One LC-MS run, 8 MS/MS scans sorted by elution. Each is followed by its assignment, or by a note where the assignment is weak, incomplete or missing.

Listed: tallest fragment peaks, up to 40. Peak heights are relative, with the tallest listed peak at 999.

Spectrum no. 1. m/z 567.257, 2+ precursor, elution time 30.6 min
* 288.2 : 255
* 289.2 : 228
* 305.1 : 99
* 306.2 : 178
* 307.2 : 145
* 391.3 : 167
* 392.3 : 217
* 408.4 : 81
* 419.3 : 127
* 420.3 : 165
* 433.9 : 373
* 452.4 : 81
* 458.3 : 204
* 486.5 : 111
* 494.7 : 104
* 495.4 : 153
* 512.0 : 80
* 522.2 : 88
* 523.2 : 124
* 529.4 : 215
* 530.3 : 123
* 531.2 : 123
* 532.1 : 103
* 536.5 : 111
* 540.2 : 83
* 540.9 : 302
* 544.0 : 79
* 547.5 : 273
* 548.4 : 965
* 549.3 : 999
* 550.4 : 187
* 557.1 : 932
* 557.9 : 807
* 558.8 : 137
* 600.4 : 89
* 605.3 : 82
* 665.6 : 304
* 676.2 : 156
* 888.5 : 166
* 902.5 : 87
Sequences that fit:
  AC[+57.0215]GC[+71.0371]AAAPDVK: 0.70
  none of these: 0.30
Assignments:
289.2 → b3
529.4 → y5
458.3 → y4
888.5 → b9
676.2 → b7
600.4 → y6
902.5 → y9
605.3 → b6

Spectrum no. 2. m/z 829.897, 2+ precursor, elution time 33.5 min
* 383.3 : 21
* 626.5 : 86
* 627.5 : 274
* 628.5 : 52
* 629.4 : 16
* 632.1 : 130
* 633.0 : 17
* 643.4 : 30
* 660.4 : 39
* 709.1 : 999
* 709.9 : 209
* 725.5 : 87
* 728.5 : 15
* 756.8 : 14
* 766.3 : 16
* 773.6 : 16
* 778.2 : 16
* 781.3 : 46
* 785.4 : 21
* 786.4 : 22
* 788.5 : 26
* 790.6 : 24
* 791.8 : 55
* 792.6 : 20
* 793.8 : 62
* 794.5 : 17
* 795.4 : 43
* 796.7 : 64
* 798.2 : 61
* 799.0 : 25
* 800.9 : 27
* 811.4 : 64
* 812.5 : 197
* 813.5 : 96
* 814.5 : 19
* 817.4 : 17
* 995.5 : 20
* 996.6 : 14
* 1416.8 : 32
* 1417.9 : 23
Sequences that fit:
  NQPGPP[+15.9949]GPP[+15.9949]GPP[+15.9949]GSAGAR: 0.30
  none of these: 0.70
Assignments:
709.1 → y16^2
632.1 → y14^2
660.4 → y15^2
1416.8 → y16
1417.9 → y16 iso1
785.4 → y9
995.5 → y11
728.5 → y8
996.6 → y11 iso1

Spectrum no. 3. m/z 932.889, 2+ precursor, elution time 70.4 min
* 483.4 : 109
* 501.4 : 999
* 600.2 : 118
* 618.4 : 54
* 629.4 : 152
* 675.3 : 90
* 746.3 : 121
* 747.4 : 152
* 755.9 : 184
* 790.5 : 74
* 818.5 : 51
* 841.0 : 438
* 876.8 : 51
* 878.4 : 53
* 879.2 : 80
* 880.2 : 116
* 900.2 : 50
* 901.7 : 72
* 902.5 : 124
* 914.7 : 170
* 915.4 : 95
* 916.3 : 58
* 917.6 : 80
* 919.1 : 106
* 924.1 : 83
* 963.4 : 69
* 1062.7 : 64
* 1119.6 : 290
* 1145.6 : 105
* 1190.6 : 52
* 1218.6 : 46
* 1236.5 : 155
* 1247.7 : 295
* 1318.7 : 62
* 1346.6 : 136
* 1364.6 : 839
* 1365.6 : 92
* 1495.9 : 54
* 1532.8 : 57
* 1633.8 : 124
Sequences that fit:
  [+27.9949]-EQC[+57.0215]TAGAGC[+57.0215]C[+57.0215]LQPATGR: 0.90
Assignments:
501.4 → y5
1364.6 → b12
1247.7 → y12
1119.6 → y10
1236.5 → b11
629.4 → y6
1346.6 → b12-H2O
902.5 → y8
1633.8 → b15
746.3 → b7
600.2 → b5-H2O
483.4 → y5-H2O
1365.6 → b12 iso1
675.3 → b6
924.1 → p-H2O^2
790.5 → y15^2
963.4 → b9
1062.7 → y9
1318.7 → y13
1532.8 → b14
618.4 → b5
1190.6 → y11
1218.6 → b11-H2O

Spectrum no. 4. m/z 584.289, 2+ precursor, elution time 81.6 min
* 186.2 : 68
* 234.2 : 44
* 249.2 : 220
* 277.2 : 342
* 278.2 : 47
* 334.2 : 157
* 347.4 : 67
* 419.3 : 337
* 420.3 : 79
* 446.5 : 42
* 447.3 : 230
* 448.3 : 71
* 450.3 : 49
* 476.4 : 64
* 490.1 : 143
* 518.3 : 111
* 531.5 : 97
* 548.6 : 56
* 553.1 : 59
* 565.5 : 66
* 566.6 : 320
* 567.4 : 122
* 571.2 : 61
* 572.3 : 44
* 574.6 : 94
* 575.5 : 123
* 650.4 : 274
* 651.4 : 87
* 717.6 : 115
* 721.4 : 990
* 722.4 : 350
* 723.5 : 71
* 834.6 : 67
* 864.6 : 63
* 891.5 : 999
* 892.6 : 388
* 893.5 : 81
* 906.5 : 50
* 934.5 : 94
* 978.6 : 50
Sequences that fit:
  FEGIAC[+71.0371]EISK: 0.90
Assignments:
891.5 → y8
721.4 → y6
892.6 → y8 iso1
722.4 → y6 iso1
277.2 → b2
419.3 → a4
650.4 → y5
447.3 → b4
249.2 → a2
334.2 → b3
575.5 → p-H2O^2
518.3 → b5
934.5 → b8
651.4 → y5 iso1
448.3 → b4 iso1
347.4 → y3
834.6 → y7
476.4 → y4
906.5 → a8
234.2 → y2
446.5 → y8^2

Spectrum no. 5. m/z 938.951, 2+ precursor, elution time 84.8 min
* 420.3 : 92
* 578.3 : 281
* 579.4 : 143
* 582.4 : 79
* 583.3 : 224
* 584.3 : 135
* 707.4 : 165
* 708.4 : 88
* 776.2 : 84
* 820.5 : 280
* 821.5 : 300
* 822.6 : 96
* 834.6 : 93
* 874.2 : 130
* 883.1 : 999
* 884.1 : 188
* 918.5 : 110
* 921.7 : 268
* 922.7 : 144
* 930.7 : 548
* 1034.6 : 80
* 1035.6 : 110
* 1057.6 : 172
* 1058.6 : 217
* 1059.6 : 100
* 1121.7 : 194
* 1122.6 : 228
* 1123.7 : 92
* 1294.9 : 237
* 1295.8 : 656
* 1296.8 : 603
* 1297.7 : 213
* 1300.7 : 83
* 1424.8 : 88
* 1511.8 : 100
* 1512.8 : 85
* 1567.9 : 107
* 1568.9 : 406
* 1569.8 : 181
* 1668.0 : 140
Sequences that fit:
  LPVGSQC[+71.0371]SVDLESASGEK: 0.40
  none of these: 0.60
Assignments:
1295.8 → y12
1296.8 → y12 iso1
578.3 → y6
820.5 → y8
1121.7 → y11
1057.6 → b10
707.4 → y7
579.4 → y6 iso1
918.5 → y9-NH3
1567.9 → y15
420.3 → y4
708.4 → y7 iso1
1034.6 → y10
582.4 → b6

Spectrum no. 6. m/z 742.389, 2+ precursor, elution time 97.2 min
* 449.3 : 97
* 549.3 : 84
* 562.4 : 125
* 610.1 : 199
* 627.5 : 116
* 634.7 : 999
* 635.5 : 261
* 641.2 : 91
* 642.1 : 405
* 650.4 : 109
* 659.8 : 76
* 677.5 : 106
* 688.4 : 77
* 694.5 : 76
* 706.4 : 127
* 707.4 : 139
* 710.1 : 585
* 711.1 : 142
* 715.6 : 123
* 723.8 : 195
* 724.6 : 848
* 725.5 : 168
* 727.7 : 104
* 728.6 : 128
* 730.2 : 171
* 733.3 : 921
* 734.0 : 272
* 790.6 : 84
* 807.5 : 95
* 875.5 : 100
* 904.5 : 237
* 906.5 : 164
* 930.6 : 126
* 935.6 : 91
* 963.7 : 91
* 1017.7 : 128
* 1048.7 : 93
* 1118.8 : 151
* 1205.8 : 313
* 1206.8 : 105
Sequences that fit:
  [+27.9949]-HISTLNIQLSDSK: 0.85
  none of these: 0.15
Assignments:
733.3 → p-H2O^2
1205.8 → y11
904.5 → y8
1118.8 → y10
1017.7 → y9
562.4 → b5-H2O
677.5 → y6
1206.8 → y11 iso1
449.3 → b4-H2O
807.5 → b7
1048.7 → b9
935.6 → b8
790.6 → y7
549.3 → y5
694.5 → b6

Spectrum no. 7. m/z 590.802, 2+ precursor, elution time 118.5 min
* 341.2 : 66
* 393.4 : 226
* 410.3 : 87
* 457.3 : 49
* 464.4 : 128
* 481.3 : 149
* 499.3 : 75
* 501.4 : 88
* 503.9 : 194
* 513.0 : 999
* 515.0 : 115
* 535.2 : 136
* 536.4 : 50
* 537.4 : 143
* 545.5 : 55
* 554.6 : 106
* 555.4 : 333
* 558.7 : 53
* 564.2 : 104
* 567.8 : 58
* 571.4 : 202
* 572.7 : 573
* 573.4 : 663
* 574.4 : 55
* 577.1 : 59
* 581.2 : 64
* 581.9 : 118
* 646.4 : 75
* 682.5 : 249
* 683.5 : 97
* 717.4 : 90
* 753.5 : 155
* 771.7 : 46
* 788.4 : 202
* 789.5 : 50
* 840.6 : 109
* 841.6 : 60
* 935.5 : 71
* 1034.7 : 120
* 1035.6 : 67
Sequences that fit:
  [+27.9949]-QPSSAFAAFVK: 0.90
Assignments:
513.0 → y10^2
682.5 → y6
393.4 → y3
788.4 → b8
503.9 → y10-H2O^2
753.5 → y7
481.3 → b5-H2O
464.4 → y4
1034.7 → b10
581.9 → p-H2O^2
840.6 → y8
683.5 → y6 iso1
717.4 → b7
410.3 → b4-H2O
499.3 → b5
646.4 → b6
935.5 → b9
1035.6 → b10 iso1
341.2 → b3
841.6 → y8 iso1
789.5 → b8 iso1

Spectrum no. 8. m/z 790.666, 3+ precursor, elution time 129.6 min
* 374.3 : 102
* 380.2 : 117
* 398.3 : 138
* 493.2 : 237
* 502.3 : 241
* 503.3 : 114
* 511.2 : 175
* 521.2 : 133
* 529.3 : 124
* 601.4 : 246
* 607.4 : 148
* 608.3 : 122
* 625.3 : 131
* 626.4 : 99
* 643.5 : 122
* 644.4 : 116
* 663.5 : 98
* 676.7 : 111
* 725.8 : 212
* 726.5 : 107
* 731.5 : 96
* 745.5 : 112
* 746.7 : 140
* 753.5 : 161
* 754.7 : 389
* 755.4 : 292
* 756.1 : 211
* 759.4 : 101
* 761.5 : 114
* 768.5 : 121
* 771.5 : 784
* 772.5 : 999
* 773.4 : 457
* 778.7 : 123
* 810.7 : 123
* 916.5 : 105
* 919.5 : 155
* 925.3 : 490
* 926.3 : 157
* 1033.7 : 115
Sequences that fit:
  VC[+57.0215]TC[+57.0215]PPGFGGDGFSC[+57.0215]YGDIFR picked at isotope +1: 0.65
  none of these: 0.35
Assignments:
772.5 → b7
925.3 → y17^2
773.4 → b7 iso1
725.8 → y13^2
753.5 → y6-NH3
919.5 → b8
607.4 → y5
521.2 → b4

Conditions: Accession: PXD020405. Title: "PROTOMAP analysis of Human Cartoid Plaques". The sample analysed here came from Homo sapiens. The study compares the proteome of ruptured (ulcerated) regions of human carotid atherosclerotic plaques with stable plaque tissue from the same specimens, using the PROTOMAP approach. The enzyme used for digestion was trypsin. The peptide ions were fragmented by CID. MS2 resolution: low (0.5 m/z tolerance).